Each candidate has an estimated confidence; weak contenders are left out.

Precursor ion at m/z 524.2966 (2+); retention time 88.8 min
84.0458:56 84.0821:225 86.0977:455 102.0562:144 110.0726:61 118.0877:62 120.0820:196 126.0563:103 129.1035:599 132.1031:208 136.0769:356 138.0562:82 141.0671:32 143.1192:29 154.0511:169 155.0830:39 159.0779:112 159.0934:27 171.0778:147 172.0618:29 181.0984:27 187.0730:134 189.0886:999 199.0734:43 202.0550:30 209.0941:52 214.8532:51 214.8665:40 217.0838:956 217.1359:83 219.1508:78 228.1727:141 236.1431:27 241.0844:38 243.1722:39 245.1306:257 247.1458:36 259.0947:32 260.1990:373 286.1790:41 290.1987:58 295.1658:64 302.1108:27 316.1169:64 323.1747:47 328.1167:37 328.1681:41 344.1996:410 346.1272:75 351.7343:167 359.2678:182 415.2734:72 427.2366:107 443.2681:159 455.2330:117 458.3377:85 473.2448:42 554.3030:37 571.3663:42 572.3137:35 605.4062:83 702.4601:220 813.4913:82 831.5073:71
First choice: SEEPFVVKL
Assignment confidence: 99%
Modified residues: none | Calculated mass: 1046.5648 Da | Share of listed intensity explained: 67% | Backbone bonds with an ion: 7 of 8 | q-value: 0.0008 | Protein: Exonuclease 3'-5' domain-containing protein 2 (EXD2, Q9NVH0) | Location: 389-397 | Organism: Homo sapiens | Residues the ladder does not order: S1-E2
What each peak is:
  84.0458 imm E-H2O
  84.0821 imm K-NH3
  86.0977 imm L/I
  102.0562 imm E
  120.0820 imm F
  132.1031 y1
  189.0886 a2
  199.0734 b2-H2O
  217.0838 b2
  217.1359 int(PF-CO)
  219.1508 int(FV-CO)
  228.1727 int(VK)
  241.0844 int(EE-H2O)
  243.1722 y2-NH3
  245.1306 int(PF)
  247.1458 int(FV)
  259.0947 int(EE)
  260.1990 y2
  328.1167 b3-H2O
  344.1996 int(PFV)
  346.1272 b3
  351.7343 y6²⁺
  359.2678 y3
  443.2681 int(PFVV)
  458.3377 y4
  473.2448 int(EPFV)
  571.3663 int(PFVVK)
  605.4062 y5
  702.4601 y6
  813.4913 y7-H2O
  831.5073 y7

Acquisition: Taxon: Homo sapiens. Sample conditions: strain: HAP1; material: cultured cells; extract: HLA class I immunopeptides (W6/32 immunoprecipitation). The peptides went into the measurement without being digested by a protease. Which instrument and fragmentation? Q Exactive HF and HCD.